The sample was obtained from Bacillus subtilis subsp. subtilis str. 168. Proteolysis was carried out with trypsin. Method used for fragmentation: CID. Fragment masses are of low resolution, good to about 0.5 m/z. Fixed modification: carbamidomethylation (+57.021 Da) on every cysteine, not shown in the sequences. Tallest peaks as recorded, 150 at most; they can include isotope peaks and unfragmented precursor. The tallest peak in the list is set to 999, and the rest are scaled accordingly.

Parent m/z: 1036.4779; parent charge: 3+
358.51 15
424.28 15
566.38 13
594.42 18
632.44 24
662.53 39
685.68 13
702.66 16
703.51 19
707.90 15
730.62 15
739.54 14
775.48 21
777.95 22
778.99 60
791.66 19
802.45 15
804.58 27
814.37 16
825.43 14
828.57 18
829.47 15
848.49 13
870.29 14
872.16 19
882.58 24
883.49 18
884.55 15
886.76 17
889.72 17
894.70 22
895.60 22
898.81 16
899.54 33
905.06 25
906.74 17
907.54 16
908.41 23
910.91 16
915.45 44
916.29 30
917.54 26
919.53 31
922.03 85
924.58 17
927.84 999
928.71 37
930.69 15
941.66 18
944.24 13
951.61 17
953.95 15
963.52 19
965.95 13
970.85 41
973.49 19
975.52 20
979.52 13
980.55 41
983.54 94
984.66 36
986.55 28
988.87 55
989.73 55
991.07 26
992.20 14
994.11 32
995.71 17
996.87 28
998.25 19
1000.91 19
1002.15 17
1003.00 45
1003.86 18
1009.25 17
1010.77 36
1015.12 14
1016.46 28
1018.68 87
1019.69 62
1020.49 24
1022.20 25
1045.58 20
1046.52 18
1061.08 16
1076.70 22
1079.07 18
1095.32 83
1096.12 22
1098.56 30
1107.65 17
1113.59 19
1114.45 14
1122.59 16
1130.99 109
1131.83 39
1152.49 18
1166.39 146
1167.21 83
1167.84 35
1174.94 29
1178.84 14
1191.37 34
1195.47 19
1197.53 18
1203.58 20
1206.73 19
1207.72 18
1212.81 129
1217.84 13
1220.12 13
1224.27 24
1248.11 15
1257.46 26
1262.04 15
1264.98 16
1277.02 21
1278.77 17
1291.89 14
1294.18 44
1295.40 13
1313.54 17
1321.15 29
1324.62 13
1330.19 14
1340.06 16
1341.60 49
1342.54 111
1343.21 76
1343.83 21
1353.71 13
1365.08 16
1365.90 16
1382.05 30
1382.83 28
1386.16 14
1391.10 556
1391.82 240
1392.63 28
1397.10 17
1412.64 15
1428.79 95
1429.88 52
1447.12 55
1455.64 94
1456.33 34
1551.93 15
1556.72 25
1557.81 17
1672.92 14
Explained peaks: 662.53 y6+; 778.99 y14++; 882.58 y8+; 883.49 y8+ M+1; 919.53 b8+; 927.84 y25+++; 983.54 y9+; 984.66 y9+ M+1; 1018.68 b9+; 1019.69 b9+ M+1; 1095.32 y20++; 1098.56 y10+; 1130.99 y21++; 1212.81 y11+; 1341.60 y12+; 1342.54 y24++; 1391.10 y25++; 1428.79 y13+; 1429.88 y13+ M+1; 1455.64 y26++; 1556.72 y14+; 1557.81 y14+ M+1
Peptide: TPEPPYYAVIFSSVKSENDTGYGETAER (confident, 99%)
Modifications: none | Calculated monoisotopic mass: 3106.4407 Da | Precursor mass error: -9.3 ppm | Share of listed intensity explained: 46% | Backbone bonds with an ion: 14 of 27 | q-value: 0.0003 | Protein: Uncharacterized protein YqjZ (yqjZ, P54563) | Position in protein: 8-35 | Taxon: Bacillus subtilis | Measured neutral mass: 3106.412 Da | Order taken from the database: T1-P2, P5-Y7, I10-V14, G21-Y22, G23-R28